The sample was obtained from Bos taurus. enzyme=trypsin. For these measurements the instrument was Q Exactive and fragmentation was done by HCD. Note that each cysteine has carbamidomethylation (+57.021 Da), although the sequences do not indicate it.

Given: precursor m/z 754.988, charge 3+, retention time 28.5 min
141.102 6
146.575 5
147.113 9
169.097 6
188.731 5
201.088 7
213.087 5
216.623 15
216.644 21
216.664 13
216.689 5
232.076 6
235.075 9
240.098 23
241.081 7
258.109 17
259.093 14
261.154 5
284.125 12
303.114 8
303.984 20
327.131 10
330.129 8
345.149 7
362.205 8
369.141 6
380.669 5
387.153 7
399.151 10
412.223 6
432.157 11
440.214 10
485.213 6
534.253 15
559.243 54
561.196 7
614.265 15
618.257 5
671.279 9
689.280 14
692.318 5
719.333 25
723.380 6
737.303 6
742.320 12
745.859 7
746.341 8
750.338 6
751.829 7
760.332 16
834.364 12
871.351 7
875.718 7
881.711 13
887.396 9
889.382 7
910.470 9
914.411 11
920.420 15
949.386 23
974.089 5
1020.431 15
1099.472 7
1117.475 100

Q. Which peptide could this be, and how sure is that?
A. EQSICAAEEQPADDGQGDTNK
P(correct): 0.99

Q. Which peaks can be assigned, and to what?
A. PA-CO internal (141.102), y1 (147.113), PA internal (169.097), AE internal (201.088), CA internal (232.076), b2-H2O (240.098), b2-NH3 (241.081), b2 (258.109), EE internal (259.093), y2 (261.154), PAD internal (284.125), CAA internal (303.114), b3-H2O (327.131), AEE internal (330.129), y3 (362.205), EEQ-H2O internal (369.141), EEQ internal (387.153), PADD internal (399.151), CAAE internal (432.157), b4-H2O (440.214), y5 (534.253), y11^2+ (559.243), y12-H2O^2+ (614.265), b5 (618.257), b6-H2O (671.279), y7 (719.333), b7-H2O (742.320), b7 (760.332), y8 (834.364), b8 (889.382), y9 (949.386), y10 (1020.431), y11-H2O (1099.472), y11 (1117.475)